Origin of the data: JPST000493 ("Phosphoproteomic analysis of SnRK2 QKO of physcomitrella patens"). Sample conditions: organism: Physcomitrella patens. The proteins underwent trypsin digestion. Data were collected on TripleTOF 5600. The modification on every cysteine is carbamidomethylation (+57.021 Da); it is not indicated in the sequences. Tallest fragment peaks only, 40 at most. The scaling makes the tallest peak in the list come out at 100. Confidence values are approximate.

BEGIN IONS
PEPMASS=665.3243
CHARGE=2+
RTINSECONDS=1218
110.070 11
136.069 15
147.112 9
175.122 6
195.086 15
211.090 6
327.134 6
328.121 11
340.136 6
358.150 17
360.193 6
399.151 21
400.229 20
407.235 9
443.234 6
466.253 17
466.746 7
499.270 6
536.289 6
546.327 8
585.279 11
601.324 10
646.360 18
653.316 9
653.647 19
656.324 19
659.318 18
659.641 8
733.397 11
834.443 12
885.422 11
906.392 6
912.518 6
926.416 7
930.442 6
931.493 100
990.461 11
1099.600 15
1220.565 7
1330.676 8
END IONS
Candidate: DDPAPTSFVPGAR
Estimated confidence: very strong
PTMs: none
Chemical formula: C58H88N16O20
Monoisotopic mass: 1328.6361 Da
Precursor error: -1.5 ppm
Bond coverage: 7 of 12
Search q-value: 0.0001
Neutral mass: 1328.634 Da
Order taken from the database: P3-A4, F8-V9, P10-A12
Peak identities: {"175.12": "y1 +R", "400.23": "y4 +PGA", "646.36": "y6 +FV", "733.40": "y7 +S", "834.44": "y8 +T", "931.49": "y9 +P", "466.25": "y9^2+", "1099.60": "y11 +PA", "399.15": "b4", "656.32": "parent-H2O^2+"}